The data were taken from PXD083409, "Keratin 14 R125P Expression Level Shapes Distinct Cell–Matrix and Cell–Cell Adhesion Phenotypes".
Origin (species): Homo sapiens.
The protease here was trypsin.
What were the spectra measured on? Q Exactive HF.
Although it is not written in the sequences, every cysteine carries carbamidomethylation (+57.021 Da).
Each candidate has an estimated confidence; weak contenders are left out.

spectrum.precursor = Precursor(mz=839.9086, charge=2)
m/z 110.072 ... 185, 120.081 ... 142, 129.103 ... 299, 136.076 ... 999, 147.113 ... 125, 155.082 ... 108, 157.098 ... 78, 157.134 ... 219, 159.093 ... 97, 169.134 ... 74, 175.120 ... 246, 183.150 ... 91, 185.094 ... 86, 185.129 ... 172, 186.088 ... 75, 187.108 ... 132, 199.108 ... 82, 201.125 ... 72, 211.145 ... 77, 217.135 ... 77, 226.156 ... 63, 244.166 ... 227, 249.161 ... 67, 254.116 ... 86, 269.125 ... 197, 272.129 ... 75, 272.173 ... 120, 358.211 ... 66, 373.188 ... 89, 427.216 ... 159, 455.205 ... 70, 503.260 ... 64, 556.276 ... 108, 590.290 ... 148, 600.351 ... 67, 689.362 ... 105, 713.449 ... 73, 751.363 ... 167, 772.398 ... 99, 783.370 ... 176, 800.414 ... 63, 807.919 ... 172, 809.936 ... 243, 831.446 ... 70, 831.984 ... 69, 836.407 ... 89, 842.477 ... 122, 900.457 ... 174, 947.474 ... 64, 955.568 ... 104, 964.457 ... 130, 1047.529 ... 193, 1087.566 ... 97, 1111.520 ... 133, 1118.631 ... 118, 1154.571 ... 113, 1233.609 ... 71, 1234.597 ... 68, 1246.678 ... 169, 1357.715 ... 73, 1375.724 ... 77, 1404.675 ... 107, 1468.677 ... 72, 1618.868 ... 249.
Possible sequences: {"IPGNWFQM(+15.99)VSAQER": "confident"}
Peak annotations:
y1: 175.120
y4: 503.260
y5: 590.290
y6: 689.362
y7: 836.407
y8: 964.457
y9: 1111.520
y9(2+): 556.276
y12: 1468.677
y13(2+): 783.370
b2: 211.145
y7-CH4SO: 772.398
y8-CH4SO: 900.457
y9-CH4SO: 1047.529
y10-CH4SO: 1233.609
y12-CH4SO: 1404.675
y13-CH4SO(2+): 751.363
a2: 183.150
immonium F: 120.081
immonium W: 159.093